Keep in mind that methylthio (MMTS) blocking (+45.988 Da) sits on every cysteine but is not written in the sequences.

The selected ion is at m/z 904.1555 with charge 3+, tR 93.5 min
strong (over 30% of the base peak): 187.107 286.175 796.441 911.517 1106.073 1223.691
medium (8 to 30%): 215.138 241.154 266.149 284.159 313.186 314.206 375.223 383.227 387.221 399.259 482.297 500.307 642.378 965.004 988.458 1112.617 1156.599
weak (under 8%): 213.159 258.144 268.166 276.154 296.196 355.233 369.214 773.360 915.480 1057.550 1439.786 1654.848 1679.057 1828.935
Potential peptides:
1) SVVITPSVVSSSESQPSKPTAPAVVEK | probable
PTMs: none
Theoretical neutral mass: 2709.4436 Da
Intensity explained: 79%
Cleavages seen: 12 of 26
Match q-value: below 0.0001
Taxon: Saccharomyces cerevisiae
Observed mass: 2709.445 Da
Residues whose order the peaks leave open: S1-V2, S7-V9, S12-Q15, P16-K18, P19-A21, P22-V24, E26-K27
Assigned peaks:
ion	m/z
b2	187.107
internal VI	213.159
internal IT	215.138
y2-H2O	258.144
internal PSV-H2O	266.149
b3-H2O	268.166
y2	276.154
internal PSV	284.159
b3	286.175
internal VIT-H2O	296.196
internal PSK	313.186
internal VIT	314.206
y3	375.223
internal PSVV	383.227
b4	399.259
b5-H2O	482.297
b5	500.307
y6	642.378
y9	911.517
y21 2+	1057.550
y22 2+	1106.073
y23 2+	1156.599
y12	1223.691
y16	1654.848
y18	1828.935

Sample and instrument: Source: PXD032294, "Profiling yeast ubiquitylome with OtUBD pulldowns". The sample was taken from Saccharomyces cerevisiae. Experimental condition: material: whole cell lysate, affinity pulldown eluate; medium: YPD; time: mid-exponential phase. The digestion used trypsin. The experiment used Q Exactive as its mass spectrometer.